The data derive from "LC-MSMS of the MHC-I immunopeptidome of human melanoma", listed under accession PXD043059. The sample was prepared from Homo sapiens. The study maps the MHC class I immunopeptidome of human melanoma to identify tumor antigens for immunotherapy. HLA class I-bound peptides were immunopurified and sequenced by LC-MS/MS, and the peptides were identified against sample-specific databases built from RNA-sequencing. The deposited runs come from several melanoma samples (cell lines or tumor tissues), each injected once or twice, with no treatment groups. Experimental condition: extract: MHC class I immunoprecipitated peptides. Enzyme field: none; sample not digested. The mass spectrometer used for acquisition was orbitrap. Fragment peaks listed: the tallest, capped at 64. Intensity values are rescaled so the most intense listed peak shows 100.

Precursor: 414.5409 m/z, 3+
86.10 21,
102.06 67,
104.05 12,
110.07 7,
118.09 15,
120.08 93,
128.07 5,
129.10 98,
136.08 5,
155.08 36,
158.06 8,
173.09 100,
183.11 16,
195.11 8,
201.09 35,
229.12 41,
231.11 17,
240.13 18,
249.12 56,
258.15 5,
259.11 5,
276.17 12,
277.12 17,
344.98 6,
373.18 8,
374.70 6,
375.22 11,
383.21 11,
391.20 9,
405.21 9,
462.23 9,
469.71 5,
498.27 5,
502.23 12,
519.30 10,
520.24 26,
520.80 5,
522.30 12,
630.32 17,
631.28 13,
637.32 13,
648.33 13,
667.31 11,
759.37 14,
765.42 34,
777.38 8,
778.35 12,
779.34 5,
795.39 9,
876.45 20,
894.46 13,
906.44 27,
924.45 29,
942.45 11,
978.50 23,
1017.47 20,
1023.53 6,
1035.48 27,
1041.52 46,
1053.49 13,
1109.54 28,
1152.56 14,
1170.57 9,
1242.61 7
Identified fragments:
* 173.09 = a2
* 120.08 = imm F
* 102.06 = imm E
* 1041.52 = y8
* 229.12 = y2-18
* 201.09 = b2
* 765.42 = y6
* 876.45 = y7-18
* 118.09 = y1
* 1152.56 = y9-18
* 637.32 = y5
* 894.46 = y7
* 522.30 = y4
* 375.22 = y3
* 383.21 = y6^2+
* 1170.57 = y9
* 405.21 = internal FEK
* 391.20 = internal KDF
* 374.70 = y6-17^2+
* 1023.53 = y8-18
Likeliest peptide: AEFEKDFKEV
Certainty: 99%
Matched intensity: 44% | Cleavages seen: 8 of 9 | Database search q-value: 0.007 | From protein: Nuclear body protein SP140-like protein (SP140L, Q9H930) | Species: Homo sapiens